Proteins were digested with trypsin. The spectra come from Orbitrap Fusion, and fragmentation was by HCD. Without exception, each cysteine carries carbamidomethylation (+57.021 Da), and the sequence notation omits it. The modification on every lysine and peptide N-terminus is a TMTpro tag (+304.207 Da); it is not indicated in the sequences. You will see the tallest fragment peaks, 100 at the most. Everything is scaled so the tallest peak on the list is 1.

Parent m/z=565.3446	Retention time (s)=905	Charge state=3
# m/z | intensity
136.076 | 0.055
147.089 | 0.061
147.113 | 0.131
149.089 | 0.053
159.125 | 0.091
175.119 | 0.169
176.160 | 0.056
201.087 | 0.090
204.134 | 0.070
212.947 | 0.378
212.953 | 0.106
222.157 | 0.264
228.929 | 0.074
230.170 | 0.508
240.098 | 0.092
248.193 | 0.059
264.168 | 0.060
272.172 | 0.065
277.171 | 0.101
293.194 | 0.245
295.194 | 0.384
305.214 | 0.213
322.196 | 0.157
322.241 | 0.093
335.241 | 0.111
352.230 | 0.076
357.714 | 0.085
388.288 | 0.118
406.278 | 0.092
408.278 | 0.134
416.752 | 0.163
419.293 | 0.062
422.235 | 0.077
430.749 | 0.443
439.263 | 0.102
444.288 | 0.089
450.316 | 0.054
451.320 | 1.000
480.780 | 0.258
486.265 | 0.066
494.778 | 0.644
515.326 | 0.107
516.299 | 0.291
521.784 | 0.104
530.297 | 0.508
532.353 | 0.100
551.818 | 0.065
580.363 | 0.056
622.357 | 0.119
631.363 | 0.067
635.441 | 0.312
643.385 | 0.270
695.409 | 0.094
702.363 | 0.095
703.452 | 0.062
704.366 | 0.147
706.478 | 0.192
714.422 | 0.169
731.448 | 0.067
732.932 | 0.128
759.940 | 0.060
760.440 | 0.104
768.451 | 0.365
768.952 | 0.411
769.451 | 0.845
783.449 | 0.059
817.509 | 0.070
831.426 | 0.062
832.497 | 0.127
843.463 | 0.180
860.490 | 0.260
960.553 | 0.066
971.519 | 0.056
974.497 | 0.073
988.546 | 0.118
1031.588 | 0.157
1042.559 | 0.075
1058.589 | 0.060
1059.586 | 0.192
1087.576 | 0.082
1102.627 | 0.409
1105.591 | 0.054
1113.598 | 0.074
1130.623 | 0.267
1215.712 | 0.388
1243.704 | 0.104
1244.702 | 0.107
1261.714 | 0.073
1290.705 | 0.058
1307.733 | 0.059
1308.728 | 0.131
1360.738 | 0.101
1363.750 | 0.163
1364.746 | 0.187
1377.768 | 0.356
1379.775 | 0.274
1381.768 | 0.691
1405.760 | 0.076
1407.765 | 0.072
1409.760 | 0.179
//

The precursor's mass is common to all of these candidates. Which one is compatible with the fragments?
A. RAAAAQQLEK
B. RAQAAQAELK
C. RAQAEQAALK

Answer: C

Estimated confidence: 99%
Ion assignments:
  305.21 intact tag
  322.20 b3-NH3++
  357.71 b4-NH3++
  422.24 b5-NH3++
  430.75 b5++
  451.32 y1+
  486.27 b6-NH3++
  494.78 b6++
  515.33 b2-NH3+
  521.78 b7-NH3++
  530.30 b7++
  532.35 b2+
  622.36 b9++
  635.44 y3+
  643.39 b3-NH3+
  703.45 a4+
  706.48 y4+
  714.42 b4-NH3+
  731.45 b4+
  817.51 y5-NH3+
  832.50 a5+
  843.46 b5-NH3+
  860.49 b5+
  960.55 a6+
  971.52 b6-NH3+
  988.55 b6+
  1031.59 a7+
  1042.56 b7-NH3+
  1059.59 b7+
  1102.63 a8+
  1113.60 b8-NH3+
  1130.62 b8+
  1215.71 y9-H2O+
  1243.70 b9+
  1244.70 b9+ iso1